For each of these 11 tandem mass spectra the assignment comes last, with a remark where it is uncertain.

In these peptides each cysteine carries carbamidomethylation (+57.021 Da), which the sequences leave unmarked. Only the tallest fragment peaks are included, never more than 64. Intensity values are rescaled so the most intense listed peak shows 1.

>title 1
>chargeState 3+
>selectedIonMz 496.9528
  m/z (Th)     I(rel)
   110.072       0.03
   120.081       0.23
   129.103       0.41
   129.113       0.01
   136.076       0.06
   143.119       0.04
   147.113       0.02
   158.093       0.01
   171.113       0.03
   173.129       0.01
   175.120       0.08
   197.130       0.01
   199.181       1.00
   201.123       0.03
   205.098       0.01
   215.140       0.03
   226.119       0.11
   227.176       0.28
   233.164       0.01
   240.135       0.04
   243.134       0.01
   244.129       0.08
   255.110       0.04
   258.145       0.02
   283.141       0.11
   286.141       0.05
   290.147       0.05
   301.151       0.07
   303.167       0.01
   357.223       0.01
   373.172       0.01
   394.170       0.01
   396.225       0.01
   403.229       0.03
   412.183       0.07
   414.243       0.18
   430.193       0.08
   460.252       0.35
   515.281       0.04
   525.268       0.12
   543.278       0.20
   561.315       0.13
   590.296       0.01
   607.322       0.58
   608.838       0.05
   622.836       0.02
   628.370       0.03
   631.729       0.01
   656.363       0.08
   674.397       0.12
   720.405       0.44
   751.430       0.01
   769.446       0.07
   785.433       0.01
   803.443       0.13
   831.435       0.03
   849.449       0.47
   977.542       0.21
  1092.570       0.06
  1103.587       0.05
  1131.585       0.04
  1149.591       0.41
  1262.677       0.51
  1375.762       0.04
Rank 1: LIIGDKEIFGIS[+27.9949]R
Confidence in the match: probable, 90%
Share of listed intensity explained: 72%; Backbone bonds with an ion: 12 of 12; Protein's organism: Escherichia coli; Order not fixed by the main ion series: none
Marked peaks:
120.081  imm(F)
129.113  imm(R)
143.119  int IG-CO
158.093  y1-NH3
171.113  int IG
175.120  y1
199.181  a2
205.098  int FG
215.140  int EI-CO
227.176  b2
240.135  int KE-H2O
243.134  int EI
244.129  int DK
258.145  int KE
286.141  int IGD
290.147  y2
301.151  int GDK
373.172  int DKE
403.229  y3
430.193  int GDKE
460.252  y4
590.296  y5-NH3
607.322  y5
622.836  y11-H2O²⁺
720.405  y6
751.430  b7-H2O
769.446  b7
831.435  y7-H2O
849.449  y7
977.542  y8
1092.570  y9
1131.585  y10-H2O
1149.591  y10
1262.677  y11
1375.762  y12

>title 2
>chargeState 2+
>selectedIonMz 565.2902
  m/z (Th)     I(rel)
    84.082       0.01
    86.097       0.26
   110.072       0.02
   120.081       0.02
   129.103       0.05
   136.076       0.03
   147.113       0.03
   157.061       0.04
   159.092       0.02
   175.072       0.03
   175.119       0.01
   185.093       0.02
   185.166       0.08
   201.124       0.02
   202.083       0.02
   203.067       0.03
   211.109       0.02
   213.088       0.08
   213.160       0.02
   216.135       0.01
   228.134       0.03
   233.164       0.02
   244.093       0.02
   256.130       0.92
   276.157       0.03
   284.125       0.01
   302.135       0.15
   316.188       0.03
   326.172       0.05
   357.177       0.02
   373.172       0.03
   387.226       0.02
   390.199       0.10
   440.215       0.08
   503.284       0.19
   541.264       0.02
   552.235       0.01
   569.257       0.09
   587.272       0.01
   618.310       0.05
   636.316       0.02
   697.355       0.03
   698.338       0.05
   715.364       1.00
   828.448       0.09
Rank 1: [+27.9949]-SSVIPDLNEK
Confidence in the match: uncertain, 60%
Other possibilities: S[+27.9949]SVIPDLNEK (outside chance, 15%); SS[+27.9949]VIPDLNEK (outside chance, 15%)
The doubt is over which residue is modified.
Protein's organism: Sordaria macrospora
Marked peaks for the leading candidate:
84.082  imm(K-NH3)
86.097  imm(L/I)
129.103  y1-H2O
147.113  y1
175.072  a2
185.093  int PD-CO
185.166  int VI-CO
203.067  b2
213.088  int PD
213.160  int VI
228.134  int LN
244.093  int NE
276.157  y2
284.125  b3-H2O
302.135  b3
326.172  int IPD
357.177  int LNE
373.172  y3-NH3
390.199  y3
440.215  int PDLN
503.284  y4
569.257  int PDLNE
618.310  y5
697.355  y6-H2O
698.338  y6-NH3
715.364  y6
828.448  y7

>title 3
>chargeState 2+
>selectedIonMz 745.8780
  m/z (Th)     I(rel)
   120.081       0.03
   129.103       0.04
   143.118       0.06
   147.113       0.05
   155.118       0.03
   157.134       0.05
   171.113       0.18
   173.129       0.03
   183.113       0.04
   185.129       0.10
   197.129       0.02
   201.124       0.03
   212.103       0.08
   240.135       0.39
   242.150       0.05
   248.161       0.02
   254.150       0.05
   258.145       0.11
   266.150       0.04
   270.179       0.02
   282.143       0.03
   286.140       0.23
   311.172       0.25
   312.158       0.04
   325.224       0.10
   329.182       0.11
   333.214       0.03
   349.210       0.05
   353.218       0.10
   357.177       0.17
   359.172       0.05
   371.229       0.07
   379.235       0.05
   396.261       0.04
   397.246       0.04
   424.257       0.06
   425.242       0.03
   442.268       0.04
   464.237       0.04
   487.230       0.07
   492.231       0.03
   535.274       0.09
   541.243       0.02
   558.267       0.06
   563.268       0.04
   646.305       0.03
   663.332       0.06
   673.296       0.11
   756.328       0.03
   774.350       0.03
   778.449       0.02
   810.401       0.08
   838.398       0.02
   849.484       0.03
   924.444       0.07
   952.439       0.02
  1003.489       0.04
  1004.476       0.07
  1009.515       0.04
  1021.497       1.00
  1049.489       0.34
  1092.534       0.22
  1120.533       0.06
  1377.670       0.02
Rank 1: unidentified

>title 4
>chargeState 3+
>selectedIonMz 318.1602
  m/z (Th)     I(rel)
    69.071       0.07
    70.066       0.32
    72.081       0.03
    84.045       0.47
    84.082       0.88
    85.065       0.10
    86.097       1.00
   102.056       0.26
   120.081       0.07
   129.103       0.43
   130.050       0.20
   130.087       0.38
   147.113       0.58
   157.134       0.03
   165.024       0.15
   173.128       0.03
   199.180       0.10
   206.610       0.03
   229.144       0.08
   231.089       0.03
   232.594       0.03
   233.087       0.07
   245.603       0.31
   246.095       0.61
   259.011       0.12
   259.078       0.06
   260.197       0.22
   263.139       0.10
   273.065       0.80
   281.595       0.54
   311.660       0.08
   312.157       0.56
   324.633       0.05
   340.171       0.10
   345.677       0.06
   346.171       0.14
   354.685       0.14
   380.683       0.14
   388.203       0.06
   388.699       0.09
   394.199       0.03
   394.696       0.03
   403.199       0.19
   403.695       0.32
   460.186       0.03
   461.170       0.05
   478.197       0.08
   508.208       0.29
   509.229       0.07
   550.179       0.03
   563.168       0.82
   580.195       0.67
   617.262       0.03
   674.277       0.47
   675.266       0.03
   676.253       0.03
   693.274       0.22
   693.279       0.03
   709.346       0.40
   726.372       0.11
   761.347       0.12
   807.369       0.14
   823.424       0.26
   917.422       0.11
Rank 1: EPSLDIIK with a calcium ion in place of two protons (+37.947 Da); the site is not settled
Confidence in the match: probable, 90%
Protein's organism: Sordaria macrospora
Marked peaks:
70.066  imm(P)
84.045  imm(E-H2O)
84.082  imm(K-NH3)
86.097  imm(L/I)
102.056  a1
129.103  y1-H2O
130.087  y1-NH3
147.113  y1
260.197  y2
311.660  y5-NH3²⁺
312.157  p-H2O³⁺
354.685  y6-H2O²⁺
509.229  y4-NH3
580.195  b5
675.266  b6-H2O
693.279  b6
709.346  y6-NH3
726.372  y6
823.424  y7

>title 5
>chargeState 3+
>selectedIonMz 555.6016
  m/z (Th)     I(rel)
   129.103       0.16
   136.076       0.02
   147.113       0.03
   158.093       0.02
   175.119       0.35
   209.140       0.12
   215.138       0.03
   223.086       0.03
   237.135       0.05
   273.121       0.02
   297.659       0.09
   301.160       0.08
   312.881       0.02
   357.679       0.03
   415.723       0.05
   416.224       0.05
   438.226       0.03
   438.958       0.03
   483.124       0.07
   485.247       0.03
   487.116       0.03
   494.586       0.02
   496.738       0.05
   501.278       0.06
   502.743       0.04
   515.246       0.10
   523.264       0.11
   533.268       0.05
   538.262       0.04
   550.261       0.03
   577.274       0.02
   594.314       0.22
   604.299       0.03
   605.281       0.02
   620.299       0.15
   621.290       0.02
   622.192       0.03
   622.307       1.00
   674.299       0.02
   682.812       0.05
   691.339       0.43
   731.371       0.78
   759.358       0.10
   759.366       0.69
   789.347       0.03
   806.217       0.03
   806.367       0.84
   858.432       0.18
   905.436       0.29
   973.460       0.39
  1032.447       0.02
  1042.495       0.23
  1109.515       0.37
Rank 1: GSRPSHHVDASGSVDR picked at isotope +1
Confidence in the match: secure, 99%
Share of listed intensity explained: 77%; Backbone bonds with an ion: 9 of 15; Protein's organism: Sordaria macrospora; Order not fixed by the main ion series: G1-R3, P4-S5, G12-D15
Marked peaks:
158.093  y1-NH3
175.119  y1
209.140  int HV-CO
237.135  int HV
273.121  y2-NH3
301.160  b3
485.247  b5
533.268  y5
594.314  a6
604.299  b6-H2O
605.281  b6-NH3
620.299  y6
622.307  b6
691.339  y7
731.371  a7
759.366  b7
789.347  y8-NH3
806.367  y8
858.432  b8
905.436  y9
973.460  b9
1042.495  y10

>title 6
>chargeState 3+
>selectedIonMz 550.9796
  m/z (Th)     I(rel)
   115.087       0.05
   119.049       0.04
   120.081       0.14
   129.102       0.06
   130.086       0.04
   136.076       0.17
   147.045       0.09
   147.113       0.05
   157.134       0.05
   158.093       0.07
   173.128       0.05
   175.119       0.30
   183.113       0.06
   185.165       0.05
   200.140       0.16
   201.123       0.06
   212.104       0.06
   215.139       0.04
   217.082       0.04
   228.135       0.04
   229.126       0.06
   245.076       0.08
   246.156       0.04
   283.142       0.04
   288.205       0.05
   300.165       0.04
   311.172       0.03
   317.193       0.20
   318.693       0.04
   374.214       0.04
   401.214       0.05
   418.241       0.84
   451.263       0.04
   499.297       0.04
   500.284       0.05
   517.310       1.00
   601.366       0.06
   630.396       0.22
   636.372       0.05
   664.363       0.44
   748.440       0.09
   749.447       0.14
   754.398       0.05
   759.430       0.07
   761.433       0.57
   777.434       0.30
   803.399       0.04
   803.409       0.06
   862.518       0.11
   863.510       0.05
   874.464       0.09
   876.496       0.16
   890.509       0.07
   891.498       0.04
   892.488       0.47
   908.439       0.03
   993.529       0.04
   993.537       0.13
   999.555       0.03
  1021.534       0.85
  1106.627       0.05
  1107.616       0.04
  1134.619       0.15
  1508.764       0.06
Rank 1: KLAGFLEVKPEELR, carrying a sodium ion in place of a proton (+21.982 Da) at an undetermined site
Confidence in the match: uncertain, 40%
Marked peaks:
120.081  imm(F)
158.093  y1-NH3
175.119  y1
288.205  y2
499.297  b5-H2O
500.284  b5-NH3
517.310  b5
630.396  b6
759.430  b7
874.464  y7-H2O
892.488  y7
1021.534  y8
1134.619  y9

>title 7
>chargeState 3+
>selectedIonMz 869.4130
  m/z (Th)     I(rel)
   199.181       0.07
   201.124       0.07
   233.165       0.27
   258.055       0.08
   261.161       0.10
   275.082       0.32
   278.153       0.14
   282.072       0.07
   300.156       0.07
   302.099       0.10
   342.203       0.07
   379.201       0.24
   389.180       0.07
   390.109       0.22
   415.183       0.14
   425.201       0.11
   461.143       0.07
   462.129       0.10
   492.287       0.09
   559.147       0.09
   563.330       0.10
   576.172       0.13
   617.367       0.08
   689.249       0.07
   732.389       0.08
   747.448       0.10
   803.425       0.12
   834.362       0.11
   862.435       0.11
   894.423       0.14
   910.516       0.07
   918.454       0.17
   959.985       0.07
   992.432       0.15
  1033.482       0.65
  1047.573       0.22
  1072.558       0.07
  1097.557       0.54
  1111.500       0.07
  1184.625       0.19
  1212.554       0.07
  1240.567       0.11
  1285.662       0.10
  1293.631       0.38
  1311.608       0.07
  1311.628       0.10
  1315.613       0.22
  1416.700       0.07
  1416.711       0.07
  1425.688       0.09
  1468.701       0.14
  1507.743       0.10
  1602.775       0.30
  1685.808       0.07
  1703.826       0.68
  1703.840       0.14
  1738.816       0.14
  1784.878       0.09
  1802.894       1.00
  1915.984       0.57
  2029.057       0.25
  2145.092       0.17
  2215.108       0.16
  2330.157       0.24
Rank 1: NCDADLIVTGEMTHHYALALTMK picked at isotope +2
Confidence in the match: secure, 99%
Share of listed intensity explained: 57%; Backbone bonds with an ion: 18 of 22; Protein's organism: Sordaria macrospora; Order not fixed by the main ion series: N1-C2, G10-E11, A17-L18, M22-K23
Marked peaks:
201.124  int VT
258.055  b2-NH3
275.082  b2
278.153  y2
300.156  int ADL
302.099  int DAD
342.203  int DLI
379.201  y3
390.109  b3
415.183  int DADL
461.143  b4
462.129  int CDAD
492.287  y4
559.147  b5-NH3
563.330  y5
576.172  b5
689.249  b6
747.448  y7
910.516  y8
1047.573  y9
1072.558  y19²⁺
1184.625  y10
1285.662  y11
1416.711  y12
1602.775  y14
1685.808  y15-H2O
1703.826  y15
1784.878  y16-H2O
1802.894  y16
1915.984  y17
2029.057  y18
2215.108  y20
2330.157  y21

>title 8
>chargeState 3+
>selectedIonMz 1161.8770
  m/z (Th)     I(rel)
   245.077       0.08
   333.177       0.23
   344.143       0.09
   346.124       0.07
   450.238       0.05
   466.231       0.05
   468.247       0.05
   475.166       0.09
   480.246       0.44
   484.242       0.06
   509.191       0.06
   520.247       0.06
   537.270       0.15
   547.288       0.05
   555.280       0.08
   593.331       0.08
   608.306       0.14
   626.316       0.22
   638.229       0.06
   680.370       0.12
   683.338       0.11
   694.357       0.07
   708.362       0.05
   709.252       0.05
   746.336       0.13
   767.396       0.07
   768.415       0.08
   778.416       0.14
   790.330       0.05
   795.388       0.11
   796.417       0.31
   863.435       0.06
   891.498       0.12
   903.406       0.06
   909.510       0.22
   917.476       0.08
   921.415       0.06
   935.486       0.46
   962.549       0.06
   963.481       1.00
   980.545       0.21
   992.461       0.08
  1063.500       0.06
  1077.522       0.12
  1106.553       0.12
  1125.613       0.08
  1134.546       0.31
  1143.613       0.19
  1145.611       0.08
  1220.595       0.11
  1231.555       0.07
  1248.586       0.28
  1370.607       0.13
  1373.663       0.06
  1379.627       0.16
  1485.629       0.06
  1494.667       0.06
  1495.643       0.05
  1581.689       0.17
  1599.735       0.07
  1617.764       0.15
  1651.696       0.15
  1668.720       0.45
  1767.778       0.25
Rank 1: ASEGPLAGILAYTEDEVVSSDMNGNPAS[+27.9949]SIFDAK
Confidence in the match: outside chance, 35%
Other possibilities: ASEGPLAGILAYTEDEVVSSDMNGNPASS[+27.9949]IFDAK (outside chance, 25%)
The doubt is over which residue is modified.
Marked peaks for the leading candidate:
245.077  int ED
333.177  y3
344.143  int DEV
346.124  int TED
475.166  int TEDE
480.246  y4
484.242  int PAS[+27.9949]SI
509.191  int YTED
537.270  b6-H2O
555.280  b6
593.331  y5
608.306  b7-H2O
626.316  b7
680.370  y6
683.338  b8
778.416  b9-H2O
795.388  y7
796.417  b9
891.498  b10-H2O
909.510  b10
963.481  y9
980.545  b11
1077.522  y10
1134.546  y11
1143.613  b12
1231.555  y12-NH3
1248.586  y12
1379.627  y13
1494.667  y14
1581.689  y15
1617.764  b16
1651.696  y16-NH3
1668.720  y16
1767.778  y17

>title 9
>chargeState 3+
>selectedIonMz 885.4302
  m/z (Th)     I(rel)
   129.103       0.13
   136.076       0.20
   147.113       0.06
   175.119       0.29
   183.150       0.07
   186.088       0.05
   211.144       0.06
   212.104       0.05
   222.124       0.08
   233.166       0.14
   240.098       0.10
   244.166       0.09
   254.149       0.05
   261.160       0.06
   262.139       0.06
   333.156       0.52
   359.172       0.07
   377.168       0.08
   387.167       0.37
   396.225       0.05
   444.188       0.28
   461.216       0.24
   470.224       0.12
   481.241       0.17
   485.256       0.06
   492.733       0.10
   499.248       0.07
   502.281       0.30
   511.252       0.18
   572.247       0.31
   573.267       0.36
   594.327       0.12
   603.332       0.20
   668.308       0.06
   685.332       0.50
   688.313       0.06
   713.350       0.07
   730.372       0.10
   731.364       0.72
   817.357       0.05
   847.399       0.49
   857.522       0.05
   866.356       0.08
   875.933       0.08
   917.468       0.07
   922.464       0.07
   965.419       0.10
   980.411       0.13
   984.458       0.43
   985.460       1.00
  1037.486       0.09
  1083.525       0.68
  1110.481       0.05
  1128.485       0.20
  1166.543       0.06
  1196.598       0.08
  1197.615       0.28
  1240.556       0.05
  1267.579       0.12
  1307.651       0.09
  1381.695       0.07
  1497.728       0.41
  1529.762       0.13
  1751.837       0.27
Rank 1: KDYEGTGDVYPLGQDVSVPGSLN[+0.9840]DK
Confidence in the match: favoured, 75%
Marked peaks:
129.103  y1-H2O
136.076  imm(Y)
147.113  y1
262.139  y2
377.168  y3
713.350  y7-H2O
731.364  y7
866.356  b8
917.468  y9
965.419  b9
1110.481  b10-H2O
1128.485  b10

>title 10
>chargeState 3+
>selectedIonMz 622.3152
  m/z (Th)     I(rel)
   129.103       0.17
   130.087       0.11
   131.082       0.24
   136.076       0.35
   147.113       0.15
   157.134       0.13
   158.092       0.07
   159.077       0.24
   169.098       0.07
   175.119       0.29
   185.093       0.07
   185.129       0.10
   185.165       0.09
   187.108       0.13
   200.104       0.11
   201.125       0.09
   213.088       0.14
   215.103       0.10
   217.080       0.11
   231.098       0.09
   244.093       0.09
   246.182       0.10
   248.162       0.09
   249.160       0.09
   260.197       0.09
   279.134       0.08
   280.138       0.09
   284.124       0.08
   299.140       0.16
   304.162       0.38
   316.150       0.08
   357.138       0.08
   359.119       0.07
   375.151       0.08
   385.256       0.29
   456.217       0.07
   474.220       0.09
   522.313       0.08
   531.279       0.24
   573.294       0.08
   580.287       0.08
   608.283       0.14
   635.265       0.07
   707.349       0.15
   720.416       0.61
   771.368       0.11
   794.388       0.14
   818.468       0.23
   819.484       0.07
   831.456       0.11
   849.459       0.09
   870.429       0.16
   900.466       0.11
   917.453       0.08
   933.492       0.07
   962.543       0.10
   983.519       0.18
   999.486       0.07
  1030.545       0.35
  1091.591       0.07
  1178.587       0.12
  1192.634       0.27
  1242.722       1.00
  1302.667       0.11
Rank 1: SATDVAQTELT[+27.9949]PTHPIR
Confidence in the match: probable, 90%
Share of listed intensity explained: 29%; Backbone bonds with an ion: 11 of 16; Protein's organism: Sordaria macrospora; Order not fixed by the main ion series: S1-A2, T3-D4, A6-Q7, P12-T13, P15-I16
Marked peaks:
131.082  a2
158.092  y1-NH3
159.077  b2
175.119  y1
316.150  int TDV
357.138  b4-H2O
375.151  b4
385.256  y3
474.220  b5
522.313  y4
720.416  y6
831.456  y7-H2O
849.459  y7
962.543  y8
1091.591  y9
1192.634  y10

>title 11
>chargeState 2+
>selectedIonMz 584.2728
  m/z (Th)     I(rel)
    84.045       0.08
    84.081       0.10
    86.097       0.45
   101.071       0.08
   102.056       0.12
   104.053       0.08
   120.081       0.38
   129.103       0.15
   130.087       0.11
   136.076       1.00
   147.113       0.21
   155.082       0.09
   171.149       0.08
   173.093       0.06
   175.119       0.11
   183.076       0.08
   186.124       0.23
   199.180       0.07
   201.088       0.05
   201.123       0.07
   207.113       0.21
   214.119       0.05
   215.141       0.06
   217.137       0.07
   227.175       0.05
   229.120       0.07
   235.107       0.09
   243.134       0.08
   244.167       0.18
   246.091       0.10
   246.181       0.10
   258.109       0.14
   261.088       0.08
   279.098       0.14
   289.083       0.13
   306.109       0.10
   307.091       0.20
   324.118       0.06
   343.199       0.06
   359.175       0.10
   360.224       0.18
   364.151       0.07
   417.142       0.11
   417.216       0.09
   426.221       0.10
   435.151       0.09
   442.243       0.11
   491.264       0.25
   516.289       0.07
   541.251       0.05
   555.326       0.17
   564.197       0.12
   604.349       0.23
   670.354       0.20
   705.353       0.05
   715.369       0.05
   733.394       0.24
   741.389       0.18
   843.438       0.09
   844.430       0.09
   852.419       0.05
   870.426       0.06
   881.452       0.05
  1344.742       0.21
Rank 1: [+27.9949]-DYQELMNVK
Confidence in the match: probable, 85%
Share of listed intensity explained: 60%; Backbone bonds with an ion: 7 of 8; Protein's organism: Homo sapiens; Order not fixed by the main ion series: D1-Y2
Marked peaks:
84.045  imm(E-H2O)
84.081  imm(K-NH3)
86.097  imm(L/I)
101.071  imm(Q)
102.056  imm(E)
104.053  imm(M)
129.103  y1-H2O
130.087  y1-NH3
136.076  imm(Y)
147.113  y1
186.124  int NV-CO
214.119  int NV
215.141  int EL-CO
243.134  int EL
246.091  int MN
246.181  y2
258.109  int QE
279.098  a2
289.083  b2-H2O
307.091  b2
343.199  y3-NH3
359.175  int LMN
360.224  y3
417.142  b3-H2O
435.151  b3
491.264  y4
564.197  b4
604.349  y5
733.394  y6
843.438  y7-H2O
844.430  y7-NH3

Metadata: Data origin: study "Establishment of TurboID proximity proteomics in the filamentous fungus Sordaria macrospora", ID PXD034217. The sample was prepared from Sordaria macrospora. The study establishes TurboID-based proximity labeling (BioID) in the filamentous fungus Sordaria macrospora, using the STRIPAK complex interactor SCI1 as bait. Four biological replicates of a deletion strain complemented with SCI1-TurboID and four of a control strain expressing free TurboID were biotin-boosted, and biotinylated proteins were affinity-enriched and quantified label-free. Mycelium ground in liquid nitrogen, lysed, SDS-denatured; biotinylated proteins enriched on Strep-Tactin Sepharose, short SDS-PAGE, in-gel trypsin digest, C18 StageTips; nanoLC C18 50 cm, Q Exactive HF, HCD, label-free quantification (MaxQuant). The proteins had been digested by trypsin. The spectra were recorded on Q Exactive HF. Note that fragments of known charge are reported as if singly charged.